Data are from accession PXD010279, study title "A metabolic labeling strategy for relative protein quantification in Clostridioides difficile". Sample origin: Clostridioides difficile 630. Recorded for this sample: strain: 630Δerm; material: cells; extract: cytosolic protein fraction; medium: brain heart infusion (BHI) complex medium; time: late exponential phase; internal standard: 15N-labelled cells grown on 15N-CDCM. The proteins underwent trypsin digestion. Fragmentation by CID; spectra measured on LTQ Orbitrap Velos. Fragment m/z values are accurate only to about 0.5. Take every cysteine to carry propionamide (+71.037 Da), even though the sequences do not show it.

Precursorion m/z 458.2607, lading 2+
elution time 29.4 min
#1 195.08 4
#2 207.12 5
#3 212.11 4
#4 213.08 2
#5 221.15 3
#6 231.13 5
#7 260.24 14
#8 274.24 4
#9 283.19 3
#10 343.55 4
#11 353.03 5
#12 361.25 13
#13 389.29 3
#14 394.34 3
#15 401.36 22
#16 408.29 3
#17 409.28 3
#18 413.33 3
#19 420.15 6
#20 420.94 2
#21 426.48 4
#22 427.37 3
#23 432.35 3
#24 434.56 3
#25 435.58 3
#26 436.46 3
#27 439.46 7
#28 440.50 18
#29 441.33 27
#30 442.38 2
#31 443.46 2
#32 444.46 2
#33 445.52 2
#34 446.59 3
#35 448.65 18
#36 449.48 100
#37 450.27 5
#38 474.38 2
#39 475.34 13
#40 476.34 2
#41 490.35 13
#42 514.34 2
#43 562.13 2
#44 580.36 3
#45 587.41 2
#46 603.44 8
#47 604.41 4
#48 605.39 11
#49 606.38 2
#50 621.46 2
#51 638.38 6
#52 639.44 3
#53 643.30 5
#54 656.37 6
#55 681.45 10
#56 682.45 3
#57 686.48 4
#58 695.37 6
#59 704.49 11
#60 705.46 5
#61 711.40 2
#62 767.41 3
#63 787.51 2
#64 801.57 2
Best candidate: NPTITEIK, 99%
Molecular formula: C40H70N10O14
Error: -0.5 ppm
Explained intensity: 46%
Bond coverage: 6 of 7
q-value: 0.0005
Protein's organism: Clostridioides difficile
Precursor neutral mass: 914.507 Da
Order not shown by the fragments: I7-K8
Fragment ions:
b2-17 195.08
b2 212.11
y2 260.24
y3 389.29
y7^2 401.36
b4-18 408.29
parent-18^2 449.48
y4 490.35
y5 603.44
y5 M+1 604.41
b6-18 638.38
b6 656.37
y6-18 686.48
y6 704.49
y6 M+1 705.46
y7 801.57